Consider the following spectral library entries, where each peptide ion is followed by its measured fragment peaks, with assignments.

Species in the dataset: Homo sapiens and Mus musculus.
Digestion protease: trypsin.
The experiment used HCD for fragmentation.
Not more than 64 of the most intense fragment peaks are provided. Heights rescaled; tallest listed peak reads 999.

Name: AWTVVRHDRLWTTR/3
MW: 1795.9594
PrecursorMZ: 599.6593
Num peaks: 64
110.071 103 immonium H
112.087 53 immonium R-NH3
129.102 89
130.065 129
132.081 181
136.075 52
147.113 58
159.091 99 immonium W
173.128 38
175.119 335 y1
187.087 175
230.129 284 a2
242.114 36
258.123 250 b2
359.172 46 b3
383.875 42
416.743 461 y6++
458.257 43
480.272 41 y11+++
508.278 60
513.957 41 y12+++
532.764 65
542.786 95 y8++
561.302 150 b9++
563.293 54 y4
564.631 58
570.305 35
570.640 56
575.982 128 y13+++
579.651 46
584.986 315
587.982 57
588.317 101
593.656 253 prec-H2O+++
593.988 446 prec-NH3+++
612.326 51 y9-NH3++
661.861 141 y10-NH3++
674.366 75
674.854 48
676.379 150 y5
711.390 273 y11-NH3++
734.026 49
739.906 103
740.406 116
741.389 44
749.416 78
752.906 46
753.401 134
761.434 80
761.915 999 y12-NH3++
770.427 176 y12++
789.923 70
797.927 70
798.430 85
802.919 78 b13-H2O++
811.930 108 b13++
812.442 81
813.962 41
816.943 44
817.437 69
820.939 137
854.950 81 y13-NH3++
915.510 50
965.495 255 b8
Confidence in the match: secure, 99%

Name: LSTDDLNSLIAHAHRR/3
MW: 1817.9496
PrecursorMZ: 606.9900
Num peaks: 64
110.071 103 immonium H
120.081 112
125.108 40
129.102 115
130.086 50
136.075 122
147.112 94
155.118 77
171.077 44 int(ST-H2O)
173.128 300 a2
175.119 177 y1
183.113 53 b2-H2O
189.087 52 int(ST)
197.128 53
201.123 212 b2
214.155 92
217.081 30 int(TD)
224.138 45
237.123 42
242.149 42
246.180 30
247.075 45
249.160 43
284.161 33 b3-H2O
314.097 37 int(TDD-H2O)
332.109 53 int(TDD)
337.223 43
428.261 34
474.246 65
487.293 30 y8++
522.296 33
530.809 88 y9++
534.279 34
541.346 42
557.288 75
579.324 65
587.831 265 y10++
593.328 228
597.341 30
597.834 37
635.860 58 y11-NH3++
644.373 359 y11++
693.378 64 y12-NH3++
701.886 490 y12++
708.355 53
720.367 41
730.390 51 y6-NH3
750.888 68 y13-NH3++
759.400 489 y13++
770.415 38
771.403 90
787.911 36
800.921 63 y14-H2O++
801.415 123 y14-NH3++
809.923 869 y14++
835.428 204
843.473 36 y7-NH3
844.437 141 y15-H2O++
844.930 162 y15-NH3++
853.440 999 y15++
858.432 67
935.451 48
970.529 51
971.521 78
Confidence in the match: secure, 99%

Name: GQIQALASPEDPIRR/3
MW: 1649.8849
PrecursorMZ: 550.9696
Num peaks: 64
110.071 81
120.080 76
129.065 100
129.102 278
131.117 74
136.076 135
141.066 62
143.118 58
147.113 88
152.035 56
152.070 152
157.133 41 int(AL-CO)
158.093 40 a2
159.100 53
169.061 327 b2-NH3
175.119 204 y1
183.112 74
185.129 62 int(AL)
186.087 999 b2
197.129 62
201.123 89
225.123 63
242.150 136 int(QI)
254.149 71
262.140 55
271.182 329 y4++
299.171 106 b3
313.186 80 int(IQA)
342.129 94 int(PED)
359.203 45
429.163 56 int(SPED)
433.230 51 y7-NH3++
441.742 152 y7++
445.577 120
462.222 45
481.243 49 b5-NH3
485.260 193 y8++
520.777 312 y9++
526.282 39
541.357 469 y4
545.278 45
545.781 68
575.302 76
577.319 382 y10++
612.838 939 y11++
643.343 123
645.833 56
667.861 108 y12-H2O++
668.356 340 y12-NH3++
676.867 776 y12++
684.321 53
689.363 74
701.353 51
712.347 51
733.408 602 y13++
812.383 47
813.424 47
824.432 42
865.452 75 y7-NH3
882.483 84 y7
893.418 46
962.466 46
1023.527 44 y9-NH3
1142.566 51
Confidence in the match: secure, 99%

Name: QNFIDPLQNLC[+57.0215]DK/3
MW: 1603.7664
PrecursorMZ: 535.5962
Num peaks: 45
110.072 227
115.086 92
120.081 999 immonium F
127.087 227
129.102 280 y1-H2O
130.086 113 y1-NH3
131.118 77
136.076 349
143.118 261
147.113 272 y1
157.134 132
166.286 71
170.060 70
171.112 103
173.093 65
173.129 197
175.090 165
175.119 90
185.164 76
199.181 172
200.140 155
201.123 189
203.084 87
243.108 67 b2
262.777 65
324.128 70
390.173 73 b3
422.175 89 y3
464.222 73
492.209 70
600.270 102 b5-H2O
618.288 129 b5
633.823 192
640.323 82
649.291 137 y5
683.356 87
690.359 144
712.350 77
712.889 71
751.898 84
760.322 170 y6-NH3
769.352 131
777.355 109 y6
853.474 87
911.415 82
Confidence in the match: secure, 99%